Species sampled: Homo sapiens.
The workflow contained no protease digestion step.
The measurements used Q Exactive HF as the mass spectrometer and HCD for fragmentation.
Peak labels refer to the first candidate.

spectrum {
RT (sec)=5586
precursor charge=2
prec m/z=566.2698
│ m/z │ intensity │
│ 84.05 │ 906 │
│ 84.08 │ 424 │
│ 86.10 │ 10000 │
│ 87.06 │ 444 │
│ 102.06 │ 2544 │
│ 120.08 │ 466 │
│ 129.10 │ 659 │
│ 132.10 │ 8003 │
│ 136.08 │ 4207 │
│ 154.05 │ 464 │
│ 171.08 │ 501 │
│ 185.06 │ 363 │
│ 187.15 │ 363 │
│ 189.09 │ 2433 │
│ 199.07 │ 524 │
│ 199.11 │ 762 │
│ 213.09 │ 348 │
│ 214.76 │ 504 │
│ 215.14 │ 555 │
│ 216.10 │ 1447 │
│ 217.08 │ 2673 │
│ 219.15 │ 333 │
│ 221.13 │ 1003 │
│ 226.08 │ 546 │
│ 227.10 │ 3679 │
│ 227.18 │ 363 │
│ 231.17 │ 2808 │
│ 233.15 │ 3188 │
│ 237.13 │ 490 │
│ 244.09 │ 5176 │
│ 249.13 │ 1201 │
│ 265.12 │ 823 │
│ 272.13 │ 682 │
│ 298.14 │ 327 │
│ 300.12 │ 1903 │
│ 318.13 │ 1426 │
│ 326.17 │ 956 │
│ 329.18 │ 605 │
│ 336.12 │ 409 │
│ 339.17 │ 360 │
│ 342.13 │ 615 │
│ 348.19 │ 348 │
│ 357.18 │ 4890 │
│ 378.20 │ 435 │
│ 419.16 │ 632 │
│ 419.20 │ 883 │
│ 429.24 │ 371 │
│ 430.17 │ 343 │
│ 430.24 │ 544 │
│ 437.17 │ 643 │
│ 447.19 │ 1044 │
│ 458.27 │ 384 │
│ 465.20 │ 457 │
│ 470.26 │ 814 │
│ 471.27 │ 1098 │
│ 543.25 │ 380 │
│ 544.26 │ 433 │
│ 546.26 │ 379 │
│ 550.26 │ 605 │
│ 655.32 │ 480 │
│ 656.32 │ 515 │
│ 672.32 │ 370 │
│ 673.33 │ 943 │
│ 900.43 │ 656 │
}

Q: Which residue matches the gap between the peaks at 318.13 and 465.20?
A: The spacing comes out at 147.07. That corresponds to phenylalanine (F), residue mass 147.07.

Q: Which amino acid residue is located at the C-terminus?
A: Leucine or isoleucine, written L/I.

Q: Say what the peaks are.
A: 132.10 [y1 +L], 233.15 [y2 +T], 217.08 [b2 +SE], 318.13 [b3 +T], 465.20 [b4 +F], 215.14 [y2-H2O], 378.20 [y3-H2O], 550.26 [y5-H2O], 199.07 [b2-H2O], 300.12 [b3-H2O], 447.19 [b4-H2O], 546.26 [b5-H2O], 189.09 [a2], 221.13 [TF-CO internal], 237.13 [YT-CO internal], 249.13 [TF internal], 265.12 [YT internal], 272.13 [VGD internal], 336.12 [GDY internal], 348.19 [TFV internal], 419.20 [FVGD internal], 437.17 [GDYT internal], 84.05 [E-H2O immonium], 86.10 [L/I immonium], 102.06 [E immonium], 120.08 [F immonium], 136.08 [Y immonium]

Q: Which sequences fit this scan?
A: SETFVGDYTL - 0.99

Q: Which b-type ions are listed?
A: b2, b3 and b4.